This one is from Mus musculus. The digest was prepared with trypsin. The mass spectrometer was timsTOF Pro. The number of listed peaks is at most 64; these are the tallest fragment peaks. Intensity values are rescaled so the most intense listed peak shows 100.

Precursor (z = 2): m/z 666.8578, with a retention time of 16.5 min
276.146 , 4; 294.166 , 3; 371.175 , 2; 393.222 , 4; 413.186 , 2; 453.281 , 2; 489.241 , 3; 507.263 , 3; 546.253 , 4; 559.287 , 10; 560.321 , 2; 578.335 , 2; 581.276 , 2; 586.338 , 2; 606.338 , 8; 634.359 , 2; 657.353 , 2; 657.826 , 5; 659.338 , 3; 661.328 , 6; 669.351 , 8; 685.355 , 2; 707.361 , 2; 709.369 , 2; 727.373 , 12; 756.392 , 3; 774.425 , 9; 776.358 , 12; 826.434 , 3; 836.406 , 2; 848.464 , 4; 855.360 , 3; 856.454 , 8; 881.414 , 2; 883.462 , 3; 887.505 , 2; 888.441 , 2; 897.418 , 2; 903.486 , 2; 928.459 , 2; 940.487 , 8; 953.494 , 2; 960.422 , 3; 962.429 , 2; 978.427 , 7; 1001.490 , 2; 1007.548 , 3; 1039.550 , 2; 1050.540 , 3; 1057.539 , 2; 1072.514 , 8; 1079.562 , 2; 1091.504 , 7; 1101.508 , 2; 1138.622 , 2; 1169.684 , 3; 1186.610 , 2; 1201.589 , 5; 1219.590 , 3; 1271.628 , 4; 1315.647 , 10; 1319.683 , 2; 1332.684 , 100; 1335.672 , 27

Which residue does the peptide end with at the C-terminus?
The residue is lysine (K).

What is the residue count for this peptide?
13 residues.

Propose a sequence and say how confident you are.
HGVVGGVPAPWEK
Match confidence: 99%
Lower-ranked matches: none

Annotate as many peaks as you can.
b3-H2O: 276.15
b4: 393.22
b6: 507.26
y4: 559.29
a7: 578.34
b7: 606.34
y6-H2O: 709.37
y6: 727.37
b9: 774.43
y7: 826.43
y8: 883.46
y9: 940.49
y10: 1039.55
b11: 1057.54
y11: 1138.62
b12: 1186.61

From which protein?
Glutamate receptor ionotropic, NMDA 2B (Grin2b, Q01097), residues 1187 to 1199.